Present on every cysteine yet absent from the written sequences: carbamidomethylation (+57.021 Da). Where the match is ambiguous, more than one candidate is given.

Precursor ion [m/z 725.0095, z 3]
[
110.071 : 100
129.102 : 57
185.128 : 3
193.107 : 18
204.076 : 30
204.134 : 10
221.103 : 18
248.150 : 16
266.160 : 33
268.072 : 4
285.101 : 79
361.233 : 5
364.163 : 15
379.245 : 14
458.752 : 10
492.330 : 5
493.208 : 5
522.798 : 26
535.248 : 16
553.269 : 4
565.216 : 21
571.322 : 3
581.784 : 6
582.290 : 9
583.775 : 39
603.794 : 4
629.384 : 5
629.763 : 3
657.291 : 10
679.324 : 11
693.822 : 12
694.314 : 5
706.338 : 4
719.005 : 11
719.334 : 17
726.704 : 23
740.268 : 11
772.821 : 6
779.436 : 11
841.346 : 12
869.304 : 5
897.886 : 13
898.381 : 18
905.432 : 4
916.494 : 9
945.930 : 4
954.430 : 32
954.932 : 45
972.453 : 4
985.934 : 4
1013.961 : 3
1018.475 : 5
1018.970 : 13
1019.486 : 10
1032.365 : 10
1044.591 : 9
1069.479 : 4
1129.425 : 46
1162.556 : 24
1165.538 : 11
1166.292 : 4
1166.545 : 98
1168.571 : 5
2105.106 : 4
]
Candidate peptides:
* HKIIHTGEKPYECSECGK (very strong, 99%)
Calculated mass: 2172.0092 Da
Mass error: -1.2 ppm
Intensity explained: 56%
From protein: Zinc finger protein with KRAB and SCAN domains 1 (ZKSCAN1, P17029)
Residues: 395-412
Organism: Homo sapiens
Order taken from the database: T6-E8, C13-S14
Peak annotations: 110.071 -> immonium H; 129.102 -> y1-H2O; 204.134 -> y2; 248.150 -> b2-H2O; 266.160 -> b2; 361.233 -> b3-H2O; 364.163 -> y3; 379.245 -> b3; 458.752 -> b8²⁺; 492.330 -> b4; 493.208 -> y4; 522.798 -> b9²⁺; 565.216 -> y9²⁺; 571.322 -> b10²⁺; 629.384 -> b5; 679.324 -> y17³⁺; 719.005 -> p-H2O³⁺; 719.334 -> p-NH3³⁺; 740.268 -> y6; 772.821 -> y13²⁺; 841.346 -> y14²⁺; 869.304 -> y7; 897.886 -> y15²⁺; 898.381 -> y15²⁺ iso1; 905.432 -> b15²⁺; 916.494 -> b8; 945.930 -> y16-NH3²⁺; 954.430 -> y16²⁺; 954.932 -> y16²⁺ iso1; 1013.961 -> b17²⁺; 1018.475 -> y17²⁺; 1032.365 -> y8; 1044.591 -> b9; 1129.425 -> y9

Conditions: Sample organism: Homo sapiens. Triplex SILAC-labelled cells treated with DMSO or lenalidomide; lysates digested, either anti-K-ε-GG (diGly) peptide enrichment or whole proteome; basic reversed-phase fractionation; LC-MS/MS on Q Exactive. Sample conditions: extract: whole proteome; method: triplex SILAC (light/medium/heavy), basic reversed-phase fractionation, Q Exactive; silac mix: light lenalidomide 1 uM, medium lenalidomide 10 uM, heavy DMSO; fraction: 16. Peptides were generated by digestion with trypsin. How were the ions fragmented? By HCD.